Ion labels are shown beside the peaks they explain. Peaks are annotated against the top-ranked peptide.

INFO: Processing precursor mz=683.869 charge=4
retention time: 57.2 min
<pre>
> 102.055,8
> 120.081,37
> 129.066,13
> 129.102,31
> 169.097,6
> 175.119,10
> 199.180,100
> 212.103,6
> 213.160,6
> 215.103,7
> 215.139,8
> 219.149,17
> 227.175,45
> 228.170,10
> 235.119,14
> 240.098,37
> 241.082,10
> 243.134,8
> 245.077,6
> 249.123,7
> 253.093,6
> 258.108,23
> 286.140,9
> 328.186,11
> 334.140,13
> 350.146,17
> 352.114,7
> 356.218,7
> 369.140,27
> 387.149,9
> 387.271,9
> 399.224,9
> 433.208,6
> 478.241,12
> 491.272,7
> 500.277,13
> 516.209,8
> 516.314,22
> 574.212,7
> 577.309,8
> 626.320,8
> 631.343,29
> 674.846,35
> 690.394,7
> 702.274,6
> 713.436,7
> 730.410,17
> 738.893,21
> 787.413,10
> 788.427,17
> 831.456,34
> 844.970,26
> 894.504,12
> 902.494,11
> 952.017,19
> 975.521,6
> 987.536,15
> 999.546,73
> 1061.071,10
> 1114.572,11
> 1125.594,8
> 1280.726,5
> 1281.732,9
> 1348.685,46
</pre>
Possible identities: not identified
Some peaks fit a peptide that may have been co-isolated: LLEQEFADVIVKPHDPATVDEVLR [z=4] - y1 175.12, b2 227.18, b3 356.22, y3 387.27, y4 516.31, y5 631.34, y6 730.41, y7 831.46, y8 902.49, y9 999.55, y10 1114.57, y12 1348.69

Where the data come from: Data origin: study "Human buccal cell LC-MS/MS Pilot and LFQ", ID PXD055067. Taxon: Homo sapiens. Recorded for this sample: material: buccal epithelial cells; clinical group: schizophrenia. The proteins were cleaved with trypsin. Note that the data were acquired on Q Exactive HF-X with HCD fragmentation.